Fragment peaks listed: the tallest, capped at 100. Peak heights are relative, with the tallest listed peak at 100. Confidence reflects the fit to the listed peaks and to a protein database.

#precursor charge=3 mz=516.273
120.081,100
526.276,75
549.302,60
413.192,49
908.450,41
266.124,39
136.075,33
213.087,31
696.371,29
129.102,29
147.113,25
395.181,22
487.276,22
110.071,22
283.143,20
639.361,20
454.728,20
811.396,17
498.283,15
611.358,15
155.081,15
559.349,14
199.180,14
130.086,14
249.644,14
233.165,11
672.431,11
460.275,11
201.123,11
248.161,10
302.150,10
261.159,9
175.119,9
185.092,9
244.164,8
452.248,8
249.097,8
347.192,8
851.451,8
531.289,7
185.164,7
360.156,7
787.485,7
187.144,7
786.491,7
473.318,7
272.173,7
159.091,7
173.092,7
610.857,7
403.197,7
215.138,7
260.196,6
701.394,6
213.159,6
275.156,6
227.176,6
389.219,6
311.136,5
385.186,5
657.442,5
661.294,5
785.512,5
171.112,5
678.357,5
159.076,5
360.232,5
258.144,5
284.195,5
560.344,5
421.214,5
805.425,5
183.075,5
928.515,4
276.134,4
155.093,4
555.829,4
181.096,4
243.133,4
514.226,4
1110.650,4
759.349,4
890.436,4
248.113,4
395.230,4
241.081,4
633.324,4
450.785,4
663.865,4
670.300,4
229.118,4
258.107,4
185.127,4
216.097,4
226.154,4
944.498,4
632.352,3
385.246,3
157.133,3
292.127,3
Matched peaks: 110.071 (imm. H), 120.081 (imm. F), 129.102 (y1-H2O), 130.086 (y1-NH3), 147.113 (y1), 155.081 (PG internal), 185.092 (PD-CO internal), 199.180 (II-CO internal), 213.087 (PD internal), 227.176 (II internal), 233.165 (FI-CO internal), 248.113 (b2-H2O), 248.161 (y2), 249.097 (b2-NH3), 261.159 (FI internal), 266.124 (b2), 275.156 (y5 2+), 276.134 (QF internal), 302.150 (FPG internal), 360.156 (PDF internal), 389.219 (QFI internal), 395.181 (b3-H2O), 395.230 (y3), 403.197 (PGFT internal), 413.192 (b3), 452.248 (y4), 454.728 (y8 2+), 498.283 (a4), 514.226 (PDFPG internal), 526.276 (b4), 531.289 (y5-H2O), 549.302 (y5), 639.361 (b5), 661.294 (PDFPGF internal), 678.357 (y6-H2O), 696.371 (y6), 811.396 (y7), 890.436 (y8-H2O), 908.450 (y8)
Leading candidate: HQFIIPDFPGFTK, very strong, 99%
Modifications: none
Formula: C76H107N17O18
Monoisotopic mass: 1545.7980 Da
Share of listed intensity explained: 65%
Bonds covered: 11 of 12
Residues the ladder does not order: H1-Q2
Apparently also in the isolation window: VGEATETALIVLAEK (3+, m/z 515.29): 347.192 (y3), 460.275 (y4), 672.431 (y6), 759.349 (b8), 785.512 (y7)

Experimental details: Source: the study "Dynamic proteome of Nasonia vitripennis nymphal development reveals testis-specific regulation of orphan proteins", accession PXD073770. The sample was taken from Nasonia vitripennis. Enzyme: trypsin. Acquired on Q Exactive HF.